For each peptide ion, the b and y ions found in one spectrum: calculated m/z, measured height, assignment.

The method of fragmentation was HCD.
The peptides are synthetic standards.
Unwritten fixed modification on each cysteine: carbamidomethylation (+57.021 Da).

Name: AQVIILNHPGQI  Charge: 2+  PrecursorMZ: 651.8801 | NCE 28
mz: 200.103, int: 100 "b2"
mz: 299.171, int: 69 "b3"
mz: 412.255, int: 25 "b4"
mz: 414.235, int: 19 "y4"
mz: 446.256, int: 2 "y8^2"
mz: 525.340, int: 9 "b5"
mz: 551.294, int: 7 "y5"
mz: 552.332, int: 1 "y10^2"
mz: 638.424, int: 2 "b6"
mz: 665.337, int: 17 "y6"
mz: 778.421, int: 30 "y7"
mz: 889.525, int: 3 "b8"
mz: 891.505, int: 46 "y8"
mz: 1004.589, int: 44 "y9"
mz: 1103.657, int: 32 "y10"

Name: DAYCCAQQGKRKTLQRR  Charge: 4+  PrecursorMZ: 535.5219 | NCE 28
mz: 175.119, int: 2 "y1"
mz: 187.071, int: 11 "b2"
mz: 350.135, int: 5 "b3"
mz: 424.265, int: 1 "y10^3"
mz: 466.952, int: 3 "y11^3"
mz: 490.631, int: 11 "y12^3"
mz: 543.974, int: 49 "y13^3"
mz: 597.318, int: 100 "y14^3"
mz: 651.672, int: 68 "y15^3"
mz: 675.351, int: 1 "y16^3"

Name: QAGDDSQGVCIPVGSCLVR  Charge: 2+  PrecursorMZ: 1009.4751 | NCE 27
mz: 175.119, int: 4 "y1"
mz: 200.103, int: 2 "b2"
mz: 274.187, int: 2 "y2"
mz: 372.151, int: 1 "b4"
mz: 387.271, int: 1 "y3"
mz: 487.178, int: 3 "b5"
mz: 547.302, int: 2 "y4"
mz: 574.210, int: 3 "b6"
mz: 634.334, int: 2 "y5"
mz: 691.356, int: 15 "y6"
mz: 702.269, int: 3 "b7"
mz: 759.290, int: 2 "b8"
mz: 790.424, int: 2 "y7"
mz: 858.359, int: 5 "b9"
mz: 887.477, int: 100 "y8"
mz: 909.927, int: 1 "y17^2"
mz: 1018.389, int: 4 "b10"
mz: 1131.474, int: 9 "b11"
mz: 1160.591, int: 35 "y10"
mz: 1259.660, int: 6 "y11"
mz: 1316.681, int: 23 "y12"
mz: 1327.595, int: 2 "b13"
mz: 1444.740, int: 4 "y13"
mz: 1531.772, int: 5 "y14"
mz: 1646.799, int: 2 "y15"
mz: 1818.847, int: 2 "y17"

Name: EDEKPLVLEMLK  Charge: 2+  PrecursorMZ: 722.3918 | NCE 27
mz: 147.113, int: 11 "y1"
mz: 245.077, int: 7 "b2"
mz: 260.197, int: 8 "y2"
mz: 374.119, int: 11 "b3"
mz: 391.237, int: 7 "y3"
mz: 471.788, int: 4 "y8^2"
mz: 502.214, int: 4 "b4"
mz: 520.280, int: 5 "y4"
mz: 527.277, int: 5 "b9^2"
mz: 535.836, int: 13 "y9^2"
mz: 592.797, int: 1 "b10^2"
mz: 600.357, int: 25 "y10^2"
mz: 633.364, int: 9 "y5"
mz: 657.870, int: 8 "y11^2"
mz: 732.432, int: 5 "y6"
mz: 811.420, int: 3 "b7"
mz: 845.516, int: 3 "y7"
mz: 924.504, int: 3 "b8"
mz: 942.569, int: 100 "y8"
mz: 1053.546, int: 7 "b9"
mz: 1070.664, int: 5 "y9"
mz: 1184.587, int: 6 "b10"
mz: 1199.707, int: 2 "y10"
mz: 1297.671, int: 5 "b11"

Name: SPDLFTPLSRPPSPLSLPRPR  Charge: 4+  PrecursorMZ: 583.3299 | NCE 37
mz: 175.119, int: 3 "y1"
mz: 185.092, int: 22 "b2"
mz: 263.166, int: 3 "y4^2"
mz: 272.172, int: 4 "y2"
mz: 300.119, int: 45 "b3"
mz: 413.203, int: 6 "b4"
mz: 468.293, int: 5 "y8^2"
mz: 487.288, int: 1 "y13^3"
mz: 524.983, int: 3 "y14^3"
mz: 525.326, int: 12 "y4"
mz: 557.334, int: 100 "y15^3"
mz: 560.335, int: 3 "y10^2"
mz: 591.016, int: 41 "y16^3"
mz: 608.862, int: 16 "y11^2"
mz: 640.039, int: 16 "y17^3"
mz: 677.734, int: 5 "y18^3"
mz: 686.912, int: 2 "y12^2"
mz: 716.076, int: 6 "y19^3"
mz: 725.442, int: 4 "y6"
mz: 730.428, int: 7 "y13^2"
mz: 786.970, int: 8 "y14^2"
mz: 835.497, int: 55 "y15^2"
mz: 886.021, int: 12 "y16^2"
mz: 935.578, int: 1 "y8"
mz: 959.555, int: 6 "y17^2"
mz: 1216.716, int: 3 "y11"

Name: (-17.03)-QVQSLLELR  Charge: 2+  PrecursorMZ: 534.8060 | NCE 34
mz: 175.119, int: 24 "y1"
mz: 211.108, int: 19 "b2"
mz: 288.203, int: 57 "y2"
mz: 339.166, int: 41 "b3"
mz: 417.246, int: 52 "y3"
mz: 426.198, int: 23 "b4"
mz: 530.330, int: 100 "y4"
mz: 539.282, int: 5 "b5"
mz: 643.414, int: 31 "y5"
mz: 730.446, int: 83 "y6"
mz: 858.504, int: 6 "y7"

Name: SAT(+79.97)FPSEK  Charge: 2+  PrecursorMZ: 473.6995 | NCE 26
mz: 147.113, int: 17 "y1"
mz: 159.076, int: 39 "b2"
mz: 230.624, int: 3 "y4^2"
mz: 276.155, int: 4 "y2"
mz: 304.158, int: 4 "y5^2"
mz: 340.090, int: 13 "b3"
mz: 363.187, int: 7 "y3"
mz: 430.184, int: 3 "y7^2"
mz: 460.240, int: 100 "y4"
mz: 607.309, int: 37 "y5"
mz: 788.323, int: 12 "y6"
mz: 859.360, int: 2 "y7"